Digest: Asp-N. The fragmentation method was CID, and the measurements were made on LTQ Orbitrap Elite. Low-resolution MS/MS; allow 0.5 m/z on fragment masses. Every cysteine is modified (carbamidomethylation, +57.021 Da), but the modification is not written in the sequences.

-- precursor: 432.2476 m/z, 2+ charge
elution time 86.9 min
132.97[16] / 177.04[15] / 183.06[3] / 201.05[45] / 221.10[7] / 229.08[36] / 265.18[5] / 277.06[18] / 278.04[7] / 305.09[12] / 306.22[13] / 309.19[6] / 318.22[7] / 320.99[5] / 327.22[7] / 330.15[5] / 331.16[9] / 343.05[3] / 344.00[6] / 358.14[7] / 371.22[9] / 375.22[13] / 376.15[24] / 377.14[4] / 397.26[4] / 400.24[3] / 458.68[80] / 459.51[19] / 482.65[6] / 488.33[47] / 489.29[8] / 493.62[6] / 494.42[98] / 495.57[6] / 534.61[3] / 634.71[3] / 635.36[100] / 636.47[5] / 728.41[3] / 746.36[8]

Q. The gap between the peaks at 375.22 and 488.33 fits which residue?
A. The residue matching the gap of 113.11 is leucine or isoleucine (L/I), residue mass 113.08.

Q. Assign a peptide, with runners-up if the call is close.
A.
* DLFIKEV, 85%
* DLFLKEV, 15%
Leucine and isoleucine cannot be told apart here.

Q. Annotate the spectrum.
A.
635.36: y(5)+
488.33: y(4)+
201.05: a(2)+
229.08: b(2)+
376.15: b(3)+
375.22: y(3)+
746.36: b(6)+
489.29: b(4)+
318.22: y(5)++
636.47: y(5)+ 13C
377.14: b(3)+ 13C
728.41: b(6)-H2O+

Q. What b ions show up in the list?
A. b2, b3, b4 and b6.

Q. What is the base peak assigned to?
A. That peak, m/z 635.36, is y(5)+: the last 5 residues (FIKEV), charge 1+.

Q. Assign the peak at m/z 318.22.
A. Peak at m/z 318.22, assigned y(5)++: the last 5 residues (FIKEV), charge 2+.